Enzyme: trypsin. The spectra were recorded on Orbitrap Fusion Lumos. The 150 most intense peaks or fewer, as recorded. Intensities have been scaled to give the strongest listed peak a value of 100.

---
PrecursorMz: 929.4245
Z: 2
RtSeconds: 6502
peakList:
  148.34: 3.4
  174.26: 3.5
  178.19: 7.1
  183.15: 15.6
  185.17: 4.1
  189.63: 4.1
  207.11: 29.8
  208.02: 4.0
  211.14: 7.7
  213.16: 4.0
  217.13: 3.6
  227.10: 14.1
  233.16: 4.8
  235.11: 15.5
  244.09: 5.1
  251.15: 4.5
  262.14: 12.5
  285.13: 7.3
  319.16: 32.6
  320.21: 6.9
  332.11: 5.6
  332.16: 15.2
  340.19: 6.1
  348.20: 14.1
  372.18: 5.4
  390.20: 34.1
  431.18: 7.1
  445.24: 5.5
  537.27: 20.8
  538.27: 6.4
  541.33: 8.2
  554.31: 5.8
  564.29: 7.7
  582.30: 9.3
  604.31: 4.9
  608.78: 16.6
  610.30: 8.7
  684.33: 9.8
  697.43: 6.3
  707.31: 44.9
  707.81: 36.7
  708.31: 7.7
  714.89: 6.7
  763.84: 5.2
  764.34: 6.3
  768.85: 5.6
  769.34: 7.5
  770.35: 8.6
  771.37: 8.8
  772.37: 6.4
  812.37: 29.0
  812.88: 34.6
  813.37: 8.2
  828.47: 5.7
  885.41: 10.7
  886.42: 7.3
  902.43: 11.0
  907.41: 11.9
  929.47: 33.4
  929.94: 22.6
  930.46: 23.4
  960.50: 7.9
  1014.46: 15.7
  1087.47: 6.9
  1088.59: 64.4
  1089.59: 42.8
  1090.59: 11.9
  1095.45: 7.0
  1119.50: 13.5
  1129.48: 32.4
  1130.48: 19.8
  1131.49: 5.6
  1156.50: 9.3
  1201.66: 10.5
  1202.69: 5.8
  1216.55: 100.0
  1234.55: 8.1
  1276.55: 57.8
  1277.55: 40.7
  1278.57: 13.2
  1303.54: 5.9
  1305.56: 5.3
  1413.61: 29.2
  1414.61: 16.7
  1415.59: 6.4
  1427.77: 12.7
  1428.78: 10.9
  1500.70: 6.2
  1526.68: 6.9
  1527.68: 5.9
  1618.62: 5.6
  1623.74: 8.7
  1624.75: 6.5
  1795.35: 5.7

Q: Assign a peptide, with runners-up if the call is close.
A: {"SFPLHFDENSFFAGDK": 0.99}

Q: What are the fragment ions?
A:
ion	m/z
y2	262.14
y3	319.16
y4	390.20
y5	537.27
y6	684.33
y7	771.37
y8	885.41
y9	1014.46
y10	1129.48
y11	1276.55
y12	1413.61
y12++	707.31
y13	1526.68
y13++	763.84
y14	1623.74
y14++	812.37
b2	235.11
b3	332.16
b4	445.24
b5	582.30
b9	1087.47
b13++	770.35
y4-H2O	372.18
b5-H2O	564.29
b10-H2O	1156.50
a2	207.11
a5	554.31
int PL-CO	183.15
int PL	211.14
int EN	244.09
int LH	251.15
int HF	285.13
int PLH	348.20
int PLHFD	610.30
y5 isotope	538.27
y12++ isotope	707.81
y12++ 2nd isotope	708.31
y13++ isotope	764.34
y7 isotope	772.37
y14++ isotope	812.88
y8 isotope	886.42
y10 isotope	1130.48
y10 2nd isotope	1131.49
y11 isotope	1277.55
y12 isotope	1414.61
y13 isotope	1527.68
y14 isotope	1624.75